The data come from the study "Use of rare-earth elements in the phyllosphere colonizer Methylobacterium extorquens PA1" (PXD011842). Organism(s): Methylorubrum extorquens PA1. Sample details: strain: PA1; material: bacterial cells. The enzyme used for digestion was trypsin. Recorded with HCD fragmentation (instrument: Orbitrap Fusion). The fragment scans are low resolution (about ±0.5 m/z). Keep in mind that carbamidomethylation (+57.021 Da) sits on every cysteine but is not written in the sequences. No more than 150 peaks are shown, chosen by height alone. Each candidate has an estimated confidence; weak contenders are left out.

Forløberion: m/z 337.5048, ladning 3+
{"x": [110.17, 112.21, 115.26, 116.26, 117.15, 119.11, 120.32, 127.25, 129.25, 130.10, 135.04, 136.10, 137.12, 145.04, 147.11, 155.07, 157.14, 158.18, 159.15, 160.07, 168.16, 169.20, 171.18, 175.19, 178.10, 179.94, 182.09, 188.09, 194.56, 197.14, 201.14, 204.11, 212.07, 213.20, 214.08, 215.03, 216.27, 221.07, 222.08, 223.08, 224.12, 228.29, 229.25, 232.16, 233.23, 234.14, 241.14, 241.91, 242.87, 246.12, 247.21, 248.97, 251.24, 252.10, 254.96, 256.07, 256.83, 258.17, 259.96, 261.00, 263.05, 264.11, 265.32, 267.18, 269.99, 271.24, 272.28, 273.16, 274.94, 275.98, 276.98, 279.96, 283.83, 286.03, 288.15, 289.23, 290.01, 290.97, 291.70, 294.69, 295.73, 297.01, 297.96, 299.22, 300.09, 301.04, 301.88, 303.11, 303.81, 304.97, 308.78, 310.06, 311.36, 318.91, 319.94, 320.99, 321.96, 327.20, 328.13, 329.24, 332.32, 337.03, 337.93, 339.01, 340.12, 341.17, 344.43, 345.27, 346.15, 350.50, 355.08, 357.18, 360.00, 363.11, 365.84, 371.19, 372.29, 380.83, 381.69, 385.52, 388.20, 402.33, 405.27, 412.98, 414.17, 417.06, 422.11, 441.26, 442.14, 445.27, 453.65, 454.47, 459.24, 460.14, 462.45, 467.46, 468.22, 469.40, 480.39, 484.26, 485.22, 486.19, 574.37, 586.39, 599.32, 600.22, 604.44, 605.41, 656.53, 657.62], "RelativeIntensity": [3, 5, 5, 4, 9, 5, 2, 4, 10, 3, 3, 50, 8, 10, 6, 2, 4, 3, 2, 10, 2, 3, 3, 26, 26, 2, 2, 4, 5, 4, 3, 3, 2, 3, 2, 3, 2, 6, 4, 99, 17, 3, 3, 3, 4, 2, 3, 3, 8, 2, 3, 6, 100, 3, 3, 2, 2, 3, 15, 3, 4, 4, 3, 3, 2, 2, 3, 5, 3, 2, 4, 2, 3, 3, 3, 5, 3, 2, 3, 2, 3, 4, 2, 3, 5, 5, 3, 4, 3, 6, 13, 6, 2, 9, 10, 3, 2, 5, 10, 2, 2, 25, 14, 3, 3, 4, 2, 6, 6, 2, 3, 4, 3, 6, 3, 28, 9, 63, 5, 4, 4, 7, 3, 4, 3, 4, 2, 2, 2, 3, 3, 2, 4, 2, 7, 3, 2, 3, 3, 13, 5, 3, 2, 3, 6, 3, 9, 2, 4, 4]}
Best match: SYSGDLGRR
Conf.: strong
Chemical formula: C41H67N15O15; Mass error: -1.5 ppm; Explained intensity: 38%; Protein's organism: Methylorubrum extorquens; Observed mass: 1009.493 Da; Order taken from the database: S1-Y2, S3-R8
Assignments:
| m/z | ion |
|---|---|
| 175.19 | y1 |
| 380.83 | y7^2+ |
| 371.19 | y3-17 |
| 223.08 | a2 |
| 251.24 | b2 or y4^2+ |
| 308.78 | y5^2+ or y8^3+ |
| 136.10 | imm. Y |
| 372.29 | y3-17 isotope |